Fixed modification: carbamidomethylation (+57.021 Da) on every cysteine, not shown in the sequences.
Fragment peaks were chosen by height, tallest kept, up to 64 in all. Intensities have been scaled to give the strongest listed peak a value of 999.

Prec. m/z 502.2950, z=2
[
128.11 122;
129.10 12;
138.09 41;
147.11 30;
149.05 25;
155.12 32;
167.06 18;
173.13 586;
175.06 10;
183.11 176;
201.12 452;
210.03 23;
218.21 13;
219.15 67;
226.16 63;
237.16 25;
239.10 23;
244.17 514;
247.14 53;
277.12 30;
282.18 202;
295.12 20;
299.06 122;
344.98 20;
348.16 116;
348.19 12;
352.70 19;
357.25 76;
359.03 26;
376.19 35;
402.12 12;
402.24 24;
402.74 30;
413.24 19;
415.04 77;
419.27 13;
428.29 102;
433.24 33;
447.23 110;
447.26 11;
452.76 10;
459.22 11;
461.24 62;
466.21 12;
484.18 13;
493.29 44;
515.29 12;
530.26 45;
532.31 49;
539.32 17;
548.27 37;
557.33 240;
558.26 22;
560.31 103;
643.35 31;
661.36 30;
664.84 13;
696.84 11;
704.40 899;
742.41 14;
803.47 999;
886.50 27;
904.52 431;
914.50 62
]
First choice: VTVFEALPK 0.99
Mods: none
Error: +0.5 ppm
Share of listed intensity explained: 83%
Bond coverage: 8 of 8
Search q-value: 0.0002
Source protein: Hydrogenase subunit (cbdbA849, A0A916KMI7)
Species: Dehalococcoides mccartyi
Neutral mass: 1002.575 Da
Order not fixed by the main ion series: none
Ion assignments: 129.10: y1-H2O, 147.11: y1, 173.13: a2, 183.11: b2-H2O, 201.12: b2, 219.15: int(VF-CO), 226.16: y2-H2O, 244.17: y2, 247.14: int(VF), 277.12: int(FE), 282.18: b3-H2O, 348.16: int(FEA), 348.19: int(TVF), 352.70: y6++, 357.25: y3, 376.19: int(VFE), 402.24: y7++, 419.27: a4, 428.29: y4, 447.23: int(VFEA), 447.26: b4, 452.76: y8++, 461.24: int(FEAL), 493.29: precursor-H2O++, 539.32: y5-H2O, 557.33: y5, 704.40: y6, 742.41: b7-H2O, 803.47: y7, 886.50: y8-H2O, 904.52: y8

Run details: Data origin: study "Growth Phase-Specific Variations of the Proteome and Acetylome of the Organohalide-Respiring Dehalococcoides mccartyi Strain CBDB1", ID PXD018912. Biological source: Dehalococcoides mccartyi CBDB1. The sample: strain: CBDB1; material: cells; medium: carbonate-buffered synthetic medium with acetate, hydrogen and 1,2,3-trichlorobenzene. The digestion used trypsin.